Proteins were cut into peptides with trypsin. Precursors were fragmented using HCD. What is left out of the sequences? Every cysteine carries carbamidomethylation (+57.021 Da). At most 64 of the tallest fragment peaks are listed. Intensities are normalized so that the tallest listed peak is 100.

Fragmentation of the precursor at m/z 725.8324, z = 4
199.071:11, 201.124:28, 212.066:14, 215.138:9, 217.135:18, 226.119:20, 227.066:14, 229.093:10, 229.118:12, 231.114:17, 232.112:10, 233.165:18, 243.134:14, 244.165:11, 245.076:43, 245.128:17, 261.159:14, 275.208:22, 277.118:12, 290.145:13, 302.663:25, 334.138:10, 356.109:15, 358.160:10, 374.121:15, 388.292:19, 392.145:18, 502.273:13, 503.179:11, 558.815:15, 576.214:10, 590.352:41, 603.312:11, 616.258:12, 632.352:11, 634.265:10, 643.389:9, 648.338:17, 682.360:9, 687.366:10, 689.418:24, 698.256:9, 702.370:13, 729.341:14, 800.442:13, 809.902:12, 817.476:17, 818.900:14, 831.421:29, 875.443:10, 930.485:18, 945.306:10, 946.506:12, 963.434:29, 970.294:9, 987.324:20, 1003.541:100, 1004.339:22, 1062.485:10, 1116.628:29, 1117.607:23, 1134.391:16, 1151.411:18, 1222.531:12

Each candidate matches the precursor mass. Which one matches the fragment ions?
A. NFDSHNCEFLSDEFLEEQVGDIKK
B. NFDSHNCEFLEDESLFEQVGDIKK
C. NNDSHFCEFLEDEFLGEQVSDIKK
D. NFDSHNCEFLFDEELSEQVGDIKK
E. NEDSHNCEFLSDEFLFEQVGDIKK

C fits best. For the b and y ions, the match counts are 8 for A, 9 for B, 18 for C, 12 for D and 2 for E.

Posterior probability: 0.99
Fragment ions: y9+ (1003.541), int ED (245.076), y5+ (590.352), y10+ (1116.628), int DI-CO (201.124), y6+ (689.418), y2+ (275.208), b8+ (1004.339), b8-NH3+ (987.324), y3+ (388.292), b9+ (1151.411), int FL-CO (233.165), int DEF (392.145), y7+ (817.476), b9-NH3+ (1134.391), y10++ (558.815), int EDE (374.121), int EDE-H2O (356.109), int FL (261.159), int ED-H2O (227.066), b2-NH3+ (212.066), int LE (243.134), y14++ (818.900), y18+++ (729.341), y9++ (502.273), y7-NH3+ (800.442), int DI (229.118), y8+ (946.506), int EF (277.118), y14-H2O++ (809.902), y11++ (632.352), int LED (358.160), b2+ (229.093), y15++ (875.443), b9++ (576.214), int LE-CO (215.138), b6-NH3+ (698.256)